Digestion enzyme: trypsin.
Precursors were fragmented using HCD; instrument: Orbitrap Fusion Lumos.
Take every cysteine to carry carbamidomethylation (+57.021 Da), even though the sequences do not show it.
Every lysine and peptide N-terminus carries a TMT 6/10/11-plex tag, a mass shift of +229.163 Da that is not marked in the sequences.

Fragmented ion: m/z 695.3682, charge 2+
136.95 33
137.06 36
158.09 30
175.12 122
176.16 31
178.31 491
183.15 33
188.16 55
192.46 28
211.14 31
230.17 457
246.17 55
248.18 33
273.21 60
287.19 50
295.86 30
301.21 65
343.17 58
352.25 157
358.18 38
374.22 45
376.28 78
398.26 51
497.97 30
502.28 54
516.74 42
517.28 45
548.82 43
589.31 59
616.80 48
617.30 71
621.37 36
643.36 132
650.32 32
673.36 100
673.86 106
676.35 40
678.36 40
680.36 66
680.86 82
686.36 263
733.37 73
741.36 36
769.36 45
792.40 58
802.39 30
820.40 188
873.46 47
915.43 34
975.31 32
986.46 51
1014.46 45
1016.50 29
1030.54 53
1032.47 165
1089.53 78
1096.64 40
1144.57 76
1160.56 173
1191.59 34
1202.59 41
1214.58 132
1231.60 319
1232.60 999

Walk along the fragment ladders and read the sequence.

Given a precursor m/z of 695.3682 and a charge of 2+, the neutral mass equals 1388.722 Da.

b series read N-terminus first; origin at a proton (1.007):
b1 287.19: +286.18 = G with the terminal +229.16
b2 374.22: +87.03 = S
b3 502.28: +128.06 = Q
b4 589.31: +87.03 = S
b5 676.35: +87.04 = S
b6 733.37: +57.02 = G
b7 820.40: +87.03 = S
b9 1030.54: +210.14 = a mass that would fit L/I + P
b10 1144.57: +114.03 = N
Interval from the last b ion to the full peptide (MH+ less H2O): 227.15 = a mass that would fit A + R

Together the steps give GSQSSGS(210.14 Da)N(227.15 Da), with each open stretch written as its mass.

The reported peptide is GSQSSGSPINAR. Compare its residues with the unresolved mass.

210.14 Da is PI, whose residues add up to 210.137.
227.15 Da is AR, whose residues add up to 227.138.
Calculated mass 1388.721 Da; observed 1388.722 Da.

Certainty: secure, 99%
Assigned peaks: tag ion = 230.17, parent-H2O++ = 686.36, b7 = 820.40, y1 = 175.12, b10 = 1144.57, b6 = 733.37, b4 = 589.31, a7 = 792.40, y3-NH3 = 343.17, b3 = 502.28, b9 = 1030.54, b1 = 287.19, b2 = 374.22, b5 = 676.35, b7-H2O = 802.39, y1-NH3 = 158.09, y10 = 1016.50